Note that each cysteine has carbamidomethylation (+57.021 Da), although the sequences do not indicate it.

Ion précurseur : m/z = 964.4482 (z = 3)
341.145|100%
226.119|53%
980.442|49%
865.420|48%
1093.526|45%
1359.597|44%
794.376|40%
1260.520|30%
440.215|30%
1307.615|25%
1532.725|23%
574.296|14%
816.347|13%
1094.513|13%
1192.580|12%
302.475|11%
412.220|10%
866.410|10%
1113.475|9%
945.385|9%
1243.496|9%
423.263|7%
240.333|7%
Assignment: YNGMNHVESVEVPQDVLDAGYAEQAR (90%)
Backbone bonds with an ion: 11 of 25
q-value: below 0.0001
Observed mass: 2890.323 Da
Residues the ladder does not order: Y1-V7, S9-E11, P13-Q14, G20-Y21, A22-R26
Ion assignments:
internal PQD: 341.15
internal PQ: 226.12
y9: 980.44
y8: 865.42
y10: 1093.53
b12: 1359.60
y7: 794.38
b11: 1260.52
internal VPQD: 440.22
y12: 1307.62
y14: 1532.73
y5: 574.30
b7: 816.35
y11: 1192.58
b10-H2O: 1113.48
b8: 945.39
b11-NH3: 1243.50

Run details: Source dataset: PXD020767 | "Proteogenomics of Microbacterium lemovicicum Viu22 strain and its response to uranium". Taxonomy: Microbacterium sp. LEw-1055. Protease for the digest: trypsin. Recorded on Q Exactive HF.